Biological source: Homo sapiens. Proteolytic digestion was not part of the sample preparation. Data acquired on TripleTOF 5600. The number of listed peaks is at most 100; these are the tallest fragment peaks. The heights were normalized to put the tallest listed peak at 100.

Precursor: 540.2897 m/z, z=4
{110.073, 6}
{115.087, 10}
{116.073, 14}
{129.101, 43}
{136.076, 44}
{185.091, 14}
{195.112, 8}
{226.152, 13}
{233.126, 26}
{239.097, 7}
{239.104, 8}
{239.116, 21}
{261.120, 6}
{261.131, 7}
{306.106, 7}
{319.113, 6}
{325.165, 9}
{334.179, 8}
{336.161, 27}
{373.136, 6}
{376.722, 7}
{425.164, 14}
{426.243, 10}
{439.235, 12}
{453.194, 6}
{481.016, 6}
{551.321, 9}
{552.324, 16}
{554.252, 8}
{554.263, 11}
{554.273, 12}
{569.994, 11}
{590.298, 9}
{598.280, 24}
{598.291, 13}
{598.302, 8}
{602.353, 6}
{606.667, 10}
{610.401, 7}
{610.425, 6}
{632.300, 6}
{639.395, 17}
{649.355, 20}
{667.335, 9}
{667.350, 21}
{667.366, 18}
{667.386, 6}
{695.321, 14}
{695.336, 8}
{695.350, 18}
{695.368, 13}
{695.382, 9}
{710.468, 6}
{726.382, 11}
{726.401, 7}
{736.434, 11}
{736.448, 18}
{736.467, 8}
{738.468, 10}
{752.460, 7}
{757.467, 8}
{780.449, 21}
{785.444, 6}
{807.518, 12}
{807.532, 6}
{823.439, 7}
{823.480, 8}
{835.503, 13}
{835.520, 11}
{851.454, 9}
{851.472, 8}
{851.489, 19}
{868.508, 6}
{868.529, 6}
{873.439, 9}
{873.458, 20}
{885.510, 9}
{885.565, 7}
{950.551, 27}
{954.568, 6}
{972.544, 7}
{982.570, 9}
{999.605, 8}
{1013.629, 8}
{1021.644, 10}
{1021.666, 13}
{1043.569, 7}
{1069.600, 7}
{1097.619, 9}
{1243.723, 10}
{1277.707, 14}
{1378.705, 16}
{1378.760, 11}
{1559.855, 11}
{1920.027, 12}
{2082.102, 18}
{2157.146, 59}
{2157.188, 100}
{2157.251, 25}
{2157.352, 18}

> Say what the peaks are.
239.104 = y2 +YG; 336.161 = y3 +P; 1378.705 = y12; 606.667 = y16^3; 649.355 = y17^3 +Q; 554.273 = b5; 667.350 = b6 +I; 334.179 = b6^2; 780.449 = b7 +I; 851.472 = b8 +A; 426.243 = b8^2; 950.551 = b9 +V; 1097.619 = b10 +F; 1920.027 = b17; 325.165 = b6-18^2; 185.091 = a2; 823.480 = a8; 373.136 = int(NEE); 552.324 = int(PQGRI); 598.291 = int(PKNEE); 695.336 = int(PKNEEP); 136.076 = Imm-Y

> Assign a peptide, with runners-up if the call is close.
DPQGRIIAVFKPKNEEPYG - 99%